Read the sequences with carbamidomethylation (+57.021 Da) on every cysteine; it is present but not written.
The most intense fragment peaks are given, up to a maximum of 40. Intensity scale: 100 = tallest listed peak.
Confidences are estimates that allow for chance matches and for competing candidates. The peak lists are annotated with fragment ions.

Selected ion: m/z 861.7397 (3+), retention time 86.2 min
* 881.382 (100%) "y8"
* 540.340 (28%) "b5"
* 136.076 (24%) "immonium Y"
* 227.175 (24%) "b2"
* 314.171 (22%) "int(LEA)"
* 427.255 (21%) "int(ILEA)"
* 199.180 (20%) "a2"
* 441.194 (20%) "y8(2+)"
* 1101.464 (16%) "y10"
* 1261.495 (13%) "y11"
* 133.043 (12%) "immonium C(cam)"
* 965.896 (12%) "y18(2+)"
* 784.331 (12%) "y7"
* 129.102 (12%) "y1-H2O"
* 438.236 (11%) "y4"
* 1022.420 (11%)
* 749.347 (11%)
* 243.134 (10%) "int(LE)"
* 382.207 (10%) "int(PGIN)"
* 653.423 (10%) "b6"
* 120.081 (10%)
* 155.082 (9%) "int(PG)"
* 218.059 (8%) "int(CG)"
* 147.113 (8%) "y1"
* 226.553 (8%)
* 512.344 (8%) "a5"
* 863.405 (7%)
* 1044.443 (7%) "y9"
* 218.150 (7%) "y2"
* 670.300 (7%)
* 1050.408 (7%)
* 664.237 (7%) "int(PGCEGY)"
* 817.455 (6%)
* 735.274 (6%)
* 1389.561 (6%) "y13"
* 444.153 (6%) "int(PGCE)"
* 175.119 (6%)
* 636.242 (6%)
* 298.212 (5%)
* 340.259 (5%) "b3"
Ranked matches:
1) LILEALPGINCGACGYPGCEGYAK (confidence 99%)
Modified residues: only the fixed ones
Calculated monoisotopic mass: 2582.1968 Da
Error: +0.2 ppm
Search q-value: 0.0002
Protein: Electron transport complex, RnfABCDGE type, B subunit (Ferpe_1828, H9UED6)
Protein positions: 38-61
Species: Fervidobacterium pennivorans

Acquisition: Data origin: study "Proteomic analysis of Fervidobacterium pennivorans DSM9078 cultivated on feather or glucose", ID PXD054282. Source species: Fervidobacterium pennivorans DSM 9078. Protease used: trypsin. Source instrument: Orbitrap Exploris 480.